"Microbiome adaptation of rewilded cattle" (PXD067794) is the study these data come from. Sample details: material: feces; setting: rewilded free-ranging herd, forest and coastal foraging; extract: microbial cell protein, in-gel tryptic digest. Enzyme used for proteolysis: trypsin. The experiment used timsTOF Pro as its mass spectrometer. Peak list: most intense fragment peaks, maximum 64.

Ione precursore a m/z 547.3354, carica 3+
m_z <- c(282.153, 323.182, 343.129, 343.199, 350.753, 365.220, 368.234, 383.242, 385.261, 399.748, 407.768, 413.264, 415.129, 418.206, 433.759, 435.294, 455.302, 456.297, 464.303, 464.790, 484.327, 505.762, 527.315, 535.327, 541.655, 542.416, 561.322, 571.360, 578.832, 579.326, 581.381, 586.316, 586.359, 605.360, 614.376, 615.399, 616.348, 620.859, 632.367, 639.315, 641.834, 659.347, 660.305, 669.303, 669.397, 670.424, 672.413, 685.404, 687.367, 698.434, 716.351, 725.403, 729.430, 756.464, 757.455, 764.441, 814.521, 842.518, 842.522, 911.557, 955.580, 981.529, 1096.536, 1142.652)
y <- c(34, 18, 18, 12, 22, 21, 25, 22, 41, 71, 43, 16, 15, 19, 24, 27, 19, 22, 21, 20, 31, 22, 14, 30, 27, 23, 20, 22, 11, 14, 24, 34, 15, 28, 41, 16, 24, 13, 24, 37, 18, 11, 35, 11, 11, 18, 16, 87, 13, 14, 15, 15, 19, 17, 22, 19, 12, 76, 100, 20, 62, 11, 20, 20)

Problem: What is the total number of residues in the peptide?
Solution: 14 amino acid residues.

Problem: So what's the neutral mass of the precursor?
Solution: The neutral mass is 1638.984 Da, from (m/z − 1.00728) × 3.

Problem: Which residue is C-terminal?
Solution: Residue: arginine (R).

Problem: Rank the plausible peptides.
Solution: {"KKPFIDLINSVPLR": "99%"}

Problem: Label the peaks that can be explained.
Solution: y3 = 385.261, y4 = 484.327, y5 = 571.360, y6 = 685.404, y6^2+ = 343.199, y7^2+ = 399.748, y8 = 911.557, y8^2+ = 456.297, y13^2+ = 756.464, b6 = 729.430, b6^2+ = 365.220, b7 = 842.518, b8 = 955.580, b9^2+ = 535.327, b10^2+ = 578.832, y3-NH3 = 368.234, a7 = 814.521, precursor-NH3^3+ = 541.655